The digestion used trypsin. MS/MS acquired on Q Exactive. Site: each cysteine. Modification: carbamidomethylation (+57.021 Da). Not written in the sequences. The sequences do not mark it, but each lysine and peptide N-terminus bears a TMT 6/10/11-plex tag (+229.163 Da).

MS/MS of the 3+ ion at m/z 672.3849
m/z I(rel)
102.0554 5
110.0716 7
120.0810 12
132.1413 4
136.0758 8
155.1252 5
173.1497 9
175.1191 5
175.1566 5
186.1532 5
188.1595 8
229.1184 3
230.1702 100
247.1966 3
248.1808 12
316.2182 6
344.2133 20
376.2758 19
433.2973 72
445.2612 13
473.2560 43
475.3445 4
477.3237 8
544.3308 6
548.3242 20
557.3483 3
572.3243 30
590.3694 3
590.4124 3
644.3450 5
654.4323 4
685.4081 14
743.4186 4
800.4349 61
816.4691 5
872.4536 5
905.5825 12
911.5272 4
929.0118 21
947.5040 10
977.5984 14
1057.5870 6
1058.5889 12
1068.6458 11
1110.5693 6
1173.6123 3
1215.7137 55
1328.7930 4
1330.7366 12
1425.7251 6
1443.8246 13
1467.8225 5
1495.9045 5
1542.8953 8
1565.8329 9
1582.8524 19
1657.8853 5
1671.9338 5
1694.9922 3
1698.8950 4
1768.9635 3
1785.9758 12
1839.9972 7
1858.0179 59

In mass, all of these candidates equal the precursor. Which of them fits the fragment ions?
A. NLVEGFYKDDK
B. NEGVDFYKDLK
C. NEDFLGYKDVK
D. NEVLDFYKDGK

NEVLDFYKDGK, labeled D. Matched b and y ions stand at 5 for A, 5 for B, 7 for C and 19 for D.

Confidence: 99%
Ion assignments:
ion	m/z
y(1)	376.2758
y(2)	433.2973
y(3)	548.3242
y(4)	905.5825
y(5)	1068.6458
y(6)	1215.7137
y(7)	1330.7366
y(8)	1443.8246
y(9)	1542.8953
y(10)	1671.9338
b(1)	344.2133
b(2)	473.2560
b(3)	572.3243
b(4)	685.4081
b(5)	800.4349
b(6)	947.5040
b(7)	1110.5693
b(8)	1467.8225
b(9)	1582.8524
b(9)-NH3	1565.8329
a(1)	316.2182
a(2)	445.2612
a(3)	544.3308
internal-EV	229.1184
immonium E	102.0554
immonium F	120.0810
immonium Y	136.0758
intact tag	230.1702